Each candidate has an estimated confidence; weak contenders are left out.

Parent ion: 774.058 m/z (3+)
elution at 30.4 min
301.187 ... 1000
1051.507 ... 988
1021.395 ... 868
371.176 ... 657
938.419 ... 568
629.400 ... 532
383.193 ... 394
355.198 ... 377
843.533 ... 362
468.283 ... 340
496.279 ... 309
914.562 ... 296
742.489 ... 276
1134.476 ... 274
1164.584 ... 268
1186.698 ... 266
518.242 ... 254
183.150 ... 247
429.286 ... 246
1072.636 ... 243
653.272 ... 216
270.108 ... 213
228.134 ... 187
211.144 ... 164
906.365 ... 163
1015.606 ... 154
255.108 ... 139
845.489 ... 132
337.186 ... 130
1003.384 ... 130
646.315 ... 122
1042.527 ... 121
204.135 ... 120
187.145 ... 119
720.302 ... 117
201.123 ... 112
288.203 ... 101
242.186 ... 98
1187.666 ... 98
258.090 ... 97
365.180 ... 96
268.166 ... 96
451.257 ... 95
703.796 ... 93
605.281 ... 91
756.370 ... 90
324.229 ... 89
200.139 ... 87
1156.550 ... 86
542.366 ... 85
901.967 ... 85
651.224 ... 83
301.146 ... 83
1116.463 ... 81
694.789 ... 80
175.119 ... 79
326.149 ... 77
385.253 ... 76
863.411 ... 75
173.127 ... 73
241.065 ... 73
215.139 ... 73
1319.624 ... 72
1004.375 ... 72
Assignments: 204.135 (y2 +GK), 301.187 (y3 +P), 429.286 (y4 +K), 542.366 (y5 +L), 629.400 (y6 +S), 742.489 (y7 +I), 843.533 (y8 +T), 914.562 (y9 +A), 1015.606 (y10 +T), 1072.636 (y11 +G), 1186.698 (y12 +N), 901.967 (y18++), 258.090 (b2 +C[Carbamidomethyl]P), 371.176 (b3 +I), 518.242 (b4 +F), 605.281 (b5 +S), 720.302 (b6 +D), 906.365 (b8 +GE), 1021.395 (b9 +D), 1134.476 (b10 +I), 1003.384 (b9-H2O), 1116.463 (b10-H2O), 173.127 (int IS-CO), 183.150 (int PI-CO), 187.145 (int TI-CO), 200.139 (int IN-CO), 201.123 (int IS), 211.144 (int PI), 215.139 (int TI), 228.134 (int IN), 242.186 (int LK)
Peptide matches:
- C[Carbamidomethyl]PIFSDGEDINGTATISLKPGK (0.95)
- PC[Carbamidomethyl]IFSDGEDINGTATISLKPGK (0.05)
Matched intensity: 56%; Bonds covered: 18 of 21; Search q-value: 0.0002; Residues the ladder does not order: C1-P2, G7-E8, G21-K22

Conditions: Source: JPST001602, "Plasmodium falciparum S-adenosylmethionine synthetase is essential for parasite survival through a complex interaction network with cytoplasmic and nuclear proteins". Recorded for this sample: organism: Plasmodium falciparum; strain: NF54; extract: streptavidin pull-down of biotinylated proteins; method: nanoLC-MS/MS Orbitrap Exploris 480 DDA positive mode. Enzyme used for proteolysis: trypsin. The technique used to fragment the peptides was HCD.